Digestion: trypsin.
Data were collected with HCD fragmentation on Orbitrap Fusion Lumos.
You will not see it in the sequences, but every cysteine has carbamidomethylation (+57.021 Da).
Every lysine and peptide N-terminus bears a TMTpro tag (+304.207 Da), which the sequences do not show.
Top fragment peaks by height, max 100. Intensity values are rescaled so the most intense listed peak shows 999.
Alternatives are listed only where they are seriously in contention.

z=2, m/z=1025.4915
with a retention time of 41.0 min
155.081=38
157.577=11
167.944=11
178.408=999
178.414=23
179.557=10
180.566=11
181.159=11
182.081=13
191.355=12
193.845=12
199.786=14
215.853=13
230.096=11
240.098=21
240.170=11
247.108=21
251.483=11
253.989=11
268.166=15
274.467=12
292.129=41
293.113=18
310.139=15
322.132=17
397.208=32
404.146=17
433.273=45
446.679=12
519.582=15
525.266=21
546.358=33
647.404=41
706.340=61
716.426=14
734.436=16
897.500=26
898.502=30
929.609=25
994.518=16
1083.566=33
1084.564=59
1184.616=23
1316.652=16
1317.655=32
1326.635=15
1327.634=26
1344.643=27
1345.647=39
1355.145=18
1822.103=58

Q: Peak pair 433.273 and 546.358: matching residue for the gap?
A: The two peaks differ by 113.085; this matches leucine or isoleucine (L/I), residue mass 113.084.

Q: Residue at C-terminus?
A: Y, tyrosine.

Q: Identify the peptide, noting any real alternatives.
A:
* QITSYGETCPGLEQY	high

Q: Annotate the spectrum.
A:
* 182.081 = y1
* 292.129 = y2-H2O
* 293.113 = y2-NH3
* 310.139 = y2
* 433.273 = b1
* 546.358 = b2
* 647.404 = b3
* 706.340 = y6
* 716.426 = b4-H2O
* 734.436 = b4
* 897.500 = b5
* 1083.566 = b7
* 1184.616 = b8
* 1316.652 = a9
* 1326.635 = b9-H2O
* 1344.643 = b9
* 1345.647 = b9 isotope

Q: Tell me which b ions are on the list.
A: b1, b2, b3, b4, b5, b7, b8 and b9.